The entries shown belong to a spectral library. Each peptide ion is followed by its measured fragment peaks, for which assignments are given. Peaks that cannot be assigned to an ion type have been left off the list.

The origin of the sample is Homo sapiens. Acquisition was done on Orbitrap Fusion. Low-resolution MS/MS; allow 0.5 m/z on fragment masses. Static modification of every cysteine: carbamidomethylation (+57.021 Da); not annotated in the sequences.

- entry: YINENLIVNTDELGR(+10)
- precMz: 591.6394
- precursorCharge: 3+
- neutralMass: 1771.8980
|| n || m/z || abundance || Annotation ||
|| 1 || 185.08 || 58 || y1 ||
|| 2 || 242.15 || 49 || y2 ||
|| 3 || 249.07 || 72 || a2 ||
|| 4 || 277.09 || 23 || b2 ||
|| 5 || 355.25 || 36 || y3 ||
|| 6 || 471.20 || 33 || b8-18(2+) ||
|| 7 || 484.23 || 59 || y4 ||
|| 8 || 485.17 || 19 || y4 isotope ||
|| 9 || 599.28 || 50 || y5 ||
|| 10 || 600.28 || 22 || y5 isotope ||
|| 11 || 617.25 || 20 || b5-17 ||
|| 12 || 634.22 || 33 || b5 ||
|| 13 || 700.38 || 56 || y6 ||
|| 14 || 730.30 || 26 || b6-17 ||
|| 15 || 747.33 || 48 || b6 ||
|| 16 || 748.26 || 22 || b6 isotope ||
|| 17 || 796.32 || 24 || y7-18 or y14-18(2+) ||
|| 18 || 814.38 || 100 || y7 ||
|| 19 || 815.31 || 37 || y7 isotope ||
|| 20 || 895.40 || 25 || y8-18 ||
|| 21 || 913.38 || 89 || y8 ||
|| 22 || 914.39 || 39 || y8 isotope ||
|| 23 || 941.43 || 30 || b8-18 ||
END
Reliability: 99%

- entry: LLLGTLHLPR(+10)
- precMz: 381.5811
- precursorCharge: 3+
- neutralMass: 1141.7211
|| n || m/z || abundance || Annotation ||
|| 1 || 110.13 || 44 || immonium H ||
|| 2 || 185.12 || 30 || y1 ||
|| 3 || 199.17 || 86 || a2 ||
|| 4 || 227.18 || 24 || b2 ||
|| 5 || 264.17 || 23 || y2-18 ||
|| 6 || 266.61 || 63 || y4(2+) ||
|| 7 || 282.17 || 74 || y2 ||
|| 8 || 323.29 || 18 || y5(2+) ||
|| 9 || 373.84 || 7 || y6(2+) ||
|| 10 || 377.17 || 9 || y3-18 ||
|| 11 || 393.32 || 13 || y7-18(2+) ||
|| 12 || 395.23 || 62 || y3 ||
|| 13 || 396.25 || 8 || y3 isotope ||
|| 14 || 402.31 || 22 || y7(2+) ||
|| 15 || 458.88 || 10 || y8(2+) ||
|| 16 || 532.30 || 100 || y4 ||
|| 17 || 533.29 || 19 || y4 isotope ||
|| 18 || 645.37 || 32 || y5 ||
|| 19 || 646.37 || 8 || y5 isotope ||
|| 20 || 746.43 || 14 || y6 ||
|| 21 || 747.42 || 5 || y6 isotope ||
|| 22 || 785.40 || 8 || y7-18 ||
|| 23 || 803.42 || 65 || y7 ||
|| 24 || 804.40 || 22 || y7 isotope ||
|| 25 || 916.51 || 6 || y8 ||
END
Reliability: 99%